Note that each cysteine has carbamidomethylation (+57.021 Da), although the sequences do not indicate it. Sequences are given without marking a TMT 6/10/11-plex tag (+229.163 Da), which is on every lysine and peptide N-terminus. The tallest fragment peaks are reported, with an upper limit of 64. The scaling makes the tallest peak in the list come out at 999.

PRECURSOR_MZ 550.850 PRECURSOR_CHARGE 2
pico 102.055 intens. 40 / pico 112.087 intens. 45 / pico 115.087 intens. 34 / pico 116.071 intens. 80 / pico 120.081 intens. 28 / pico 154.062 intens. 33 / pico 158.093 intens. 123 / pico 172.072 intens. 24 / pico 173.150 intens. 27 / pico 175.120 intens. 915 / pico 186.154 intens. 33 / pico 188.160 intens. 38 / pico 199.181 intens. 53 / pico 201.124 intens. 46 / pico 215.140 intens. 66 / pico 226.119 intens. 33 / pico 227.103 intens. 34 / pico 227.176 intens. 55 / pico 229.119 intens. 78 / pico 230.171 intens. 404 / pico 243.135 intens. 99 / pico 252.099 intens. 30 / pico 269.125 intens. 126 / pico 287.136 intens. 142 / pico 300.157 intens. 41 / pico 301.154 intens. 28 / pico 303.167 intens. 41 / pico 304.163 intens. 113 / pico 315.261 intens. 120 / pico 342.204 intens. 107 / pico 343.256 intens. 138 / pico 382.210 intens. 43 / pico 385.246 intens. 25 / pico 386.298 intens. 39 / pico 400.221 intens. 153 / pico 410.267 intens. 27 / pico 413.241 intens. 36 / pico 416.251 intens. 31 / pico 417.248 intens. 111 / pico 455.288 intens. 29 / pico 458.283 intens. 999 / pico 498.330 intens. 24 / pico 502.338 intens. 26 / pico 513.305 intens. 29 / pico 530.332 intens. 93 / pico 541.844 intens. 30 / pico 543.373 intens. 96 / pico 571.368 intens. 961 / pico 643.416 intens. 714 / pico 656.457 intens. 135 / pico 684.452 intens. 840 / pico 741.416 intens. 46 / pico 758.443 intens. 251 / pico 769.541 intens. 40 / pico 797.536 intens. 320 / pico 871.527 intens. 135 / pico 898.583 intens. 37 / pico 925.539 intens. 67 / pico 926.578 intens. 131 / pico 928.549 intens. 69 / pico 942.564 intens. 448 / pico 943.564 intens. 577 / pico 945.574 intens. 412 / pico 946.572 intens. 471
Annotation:
y1 175.120
y2 304.163
y3 417.248
y4 530.332
y5 643.416
y6 758.443
b1 343.256
b2 458.283
b3 571.368
b4 684.452
b5 797.536
b6 926.578
y1-NH3 158.093
y2-NH3 287.136
y3-NH3 400.221
y4-NH3 513.305
y6-NH3 741.416
a1 315.261
a3 543.373
a4 656.457
a5 769.541
a6 898.583
precursor-H2O++ 541.844
LI-CO internal 199.181
DL-CO internal 201.124
LE-CO internal 215.140
LI internal 227.176
DL internal 229.119
LE internal 243.135
DLI internal 342.204
DLIL internal 455.288
Imm-E 102.055
Imm-R-NH3 112.087
whole tag 230.171
Assignment: LDLILER [tentative]; alternatively LDIILER [tentative]
I/L variants: identical fragment masses.
Observed mass: 1099.685 Da

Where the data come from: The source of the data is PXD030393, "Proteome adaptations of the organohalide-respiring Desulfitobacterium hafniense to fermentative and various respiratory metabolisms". Organism: Desulfitobacterium hafniense DCB-2. Recorded for this sample: strain: DCB-2; material: cells; extract: OFF-Gel peptide fraction; fraction: 01. Enzymatic digestion was performed using trypsin. Instrument used: Orbitrap Fusion Lumos. Fragmentation used: HCD.